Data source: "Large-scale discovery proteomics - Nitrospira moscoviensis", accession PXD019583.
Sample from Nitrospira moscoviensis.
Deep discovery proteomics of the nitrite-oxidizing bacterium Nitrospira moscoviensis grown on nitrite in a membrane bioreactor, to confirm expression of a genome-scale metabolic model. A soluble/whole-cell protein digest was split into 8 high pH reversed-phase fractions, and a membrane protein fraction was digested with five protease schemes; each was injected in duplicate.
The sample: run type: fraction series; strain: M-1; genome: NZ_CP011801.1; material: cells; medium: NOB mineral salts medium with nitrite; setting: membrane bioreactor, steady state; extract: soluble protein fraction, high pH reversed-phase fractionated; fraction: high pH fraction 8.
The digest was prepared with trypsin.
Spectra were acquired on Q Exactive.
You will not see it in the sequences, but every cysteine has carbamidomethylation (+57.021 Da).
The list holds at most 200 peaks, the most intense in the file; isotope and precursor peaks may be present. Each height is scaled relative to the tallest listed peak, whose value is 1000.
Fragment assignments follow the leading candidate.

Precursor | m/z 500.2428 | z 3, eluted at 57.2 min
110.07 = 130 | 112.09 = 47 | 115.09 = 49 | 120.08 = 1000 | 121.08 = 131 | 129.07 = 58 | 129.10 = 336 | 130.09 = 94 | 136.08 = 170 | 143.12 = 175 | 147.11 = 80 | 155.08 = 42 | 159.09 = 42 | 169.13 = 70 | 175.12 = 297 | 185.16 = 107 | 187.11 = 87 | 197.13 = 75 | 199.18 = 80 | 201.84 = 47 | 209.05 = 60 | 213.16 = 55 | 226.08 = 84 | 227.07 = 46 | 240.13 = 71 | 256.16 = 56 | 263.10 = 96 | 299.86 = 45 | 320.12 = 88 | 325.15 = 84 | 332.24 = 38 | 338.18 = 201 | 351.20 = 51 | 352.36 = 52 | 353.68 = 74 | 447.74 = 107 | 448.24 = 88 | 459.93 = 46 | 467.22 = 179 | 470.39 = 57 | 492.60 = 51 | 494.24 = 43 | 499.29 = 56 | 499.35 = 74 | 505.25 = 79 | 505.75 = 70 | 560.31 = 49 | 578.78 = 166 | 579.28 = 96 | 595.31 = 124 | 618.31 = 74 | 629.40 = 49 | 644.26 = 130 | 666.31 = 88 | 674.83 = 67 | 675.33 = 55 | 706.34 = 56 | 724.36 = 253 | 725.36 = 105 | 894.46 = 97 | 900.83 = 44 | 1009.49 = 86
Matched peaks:
* 120.08 = F immonium
* 175.12 = y1+
* 724.36 = y5+
* 338.18 = y2+
* 467.22 = y3+
* 136.08 = Y immonium
* 578.78 = y9++
* 121.08 = F immonium 13C
* 644.26 = b6-H2O+
* 595.31 = y4+
* 447.74 = y7++
* 725.36 = y5+ 13C
* 894.46 = y7+
* 263.10 = internal FD
* 579.28 = y9++ 13C
* 448.24 = y7++ 13C
* 320.12 = internal FDG
* 1009.49 = y8+
* 325.15 = b3-H2O+
* 226.08 = b2-H2O+
* 505.25 = y8++
* 353.68 = y5-H2O++
* 505.75 = y8++ 13C
* 112.09 = R-NH3 immonium
* 227.07 = b2-NH3+
* 494.24 = precursor-H2O+++
Potential peptides: {"QDVFDGIEKEYR": "99%"}
PTMs: none
Formula: C66H99N17O23
Calculated monoisotopic mass: 1497.7100 Da
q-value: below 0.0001
Protein's organism: Nitrospira moscoviensis
Observed mass: 1497.707 Da
Order not fixed by the main ion series: Q1-V3, G6-I7